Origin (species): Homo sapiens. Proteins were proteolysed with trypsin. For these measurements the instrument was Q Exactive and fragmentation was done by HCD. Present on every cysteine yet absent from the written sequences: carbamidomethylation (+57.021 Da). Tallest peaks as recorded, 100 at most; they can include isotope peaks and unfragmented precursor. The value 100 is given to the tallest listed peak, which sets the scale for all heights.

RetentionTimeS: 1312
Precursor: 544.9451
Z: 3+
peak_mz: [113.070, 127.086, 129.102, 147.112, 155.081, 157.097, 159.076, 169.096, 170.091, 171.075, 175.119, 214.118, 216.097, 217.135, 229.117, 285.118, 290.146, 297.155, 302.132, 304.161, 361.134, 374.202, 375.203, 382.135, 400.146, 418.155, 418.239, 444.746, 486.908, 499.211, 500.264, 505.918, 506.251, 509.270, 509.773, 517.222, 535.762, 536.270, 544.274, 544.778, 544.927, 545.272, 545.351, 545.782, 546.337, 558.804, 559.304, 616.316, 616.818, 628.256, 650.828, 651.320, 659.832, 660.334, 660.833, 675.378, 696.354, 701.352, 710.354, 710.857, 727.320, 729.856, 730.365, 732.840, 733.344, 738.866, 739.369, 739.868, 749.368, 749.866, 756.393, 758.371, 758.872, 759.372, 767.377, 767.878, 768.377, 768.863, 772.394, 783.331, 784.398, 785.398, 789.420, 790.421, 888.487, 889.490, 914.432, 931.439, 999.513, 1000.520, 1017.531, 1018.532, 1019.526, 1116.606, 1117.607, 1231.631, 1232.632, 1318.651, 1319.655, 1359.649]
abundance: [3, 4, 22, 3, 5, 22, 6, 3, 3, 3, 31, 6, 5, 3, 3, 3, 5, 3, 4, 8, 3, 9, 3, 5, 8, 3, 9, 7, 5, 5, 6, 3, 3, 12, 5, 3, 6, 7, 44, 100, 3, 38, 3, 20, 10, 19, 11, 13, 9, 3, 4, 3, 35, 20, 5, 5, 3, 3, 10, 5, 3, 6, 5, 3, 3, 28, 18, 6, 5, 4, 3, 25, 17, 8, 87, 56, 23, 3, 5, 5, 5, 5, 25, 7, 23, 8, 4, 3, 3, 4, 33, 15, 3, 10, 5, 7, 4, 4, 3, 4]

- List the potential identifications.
  1. VGGTSDVEVNEKKDR (almost certain)

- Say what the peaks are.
  129.10 -> a(2), 157.10 -> b(2), 159.08 -> int GT, 175.12 -> y(1), 214.12 -> b(3), 216.10 -> int GGT, 229.12 -> int VE, 290.15 -> y(2), 297.16 -> b(4)-H2O, 302.13 -> int SDV, 361.13 -> int GTSD, 418.24 -> y(3), 444.75 -> y(7)(2+), 499.21 -> b(6)-H2O, 500.26 -> y(8)-H2O(2+), 509.27 -> y(8)(2+), 509.77 -> y(8)(2+) iso1, 517.22 -> b(6), 558.80 -> y(9)(2+), 559.30 -> y(9)(2+) iso1, 616.32 -> y(10)(2+), 616.82 -> y(10)(2+) iso1, 650.83 -> y(11)-H2O(2+), 651.32 -> y(11)-NH3(2+), 659.83 -> y(11)(2+), 660.33 -> y(11)(2+) iso1, 660.83 -> y(11)(2+) iso2, 675.38 -> y(5), 701.35 -> y(12)-H2O(2+), 710.35 -> y(12)(2+), 710.86 -> y(12)(2+) iso1, 727.32 -> b(8)-H2O, 729.86 -> b(14)(2+), 738.87 -> y(13)(2+), 739.37 -> y(13)(2+) iso1, 739.87 -> y(13)(2+) iso2, 758.37 -> y(14)-H2O(2+), 758.87 -> y(14)-H2O(2+) iso1, 759.37 -> y(14)-H2O(2+) iso2, 767.38 -> y(14)(2+), 767.88 -> y(14)(2+) iso1, 768.38 -> y(14)(2+) iso2, 772.39 -> y(6)-NH3, 789.42 -> y(6), 790.42 -> y(6) iso1, 888.49 -> y(7), 889.49 -> y(7) iso1, 999.51 -> y(8)-H2O, 1017.53 -> y(8), 1018.53 -> y(8) iso1, 1116.61 -> y(9), 1117.61 -> y(9) iso1, 1231.63 -> y(10), 1232.63 -> y(10) iso1, 1318.65 -> y(11), 1319.66 -> y(11) iso1

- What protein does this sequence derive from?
  60 kDa heat shock protein, mitochondrial (HSPD1, P10809), residues 406 to 420.

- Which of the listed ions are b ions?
  b2, b3, b6 and b14.

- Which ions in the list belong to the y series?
  y1, y2, y3, y5, y6, y7, y8, y9, y10, y11, y12, y13 and y14.

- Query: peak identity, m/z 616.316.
  What appears at m/z 616.316 is y(10)(2+), namely the last 10 residues (DVEVNEKKDR), charge 2+.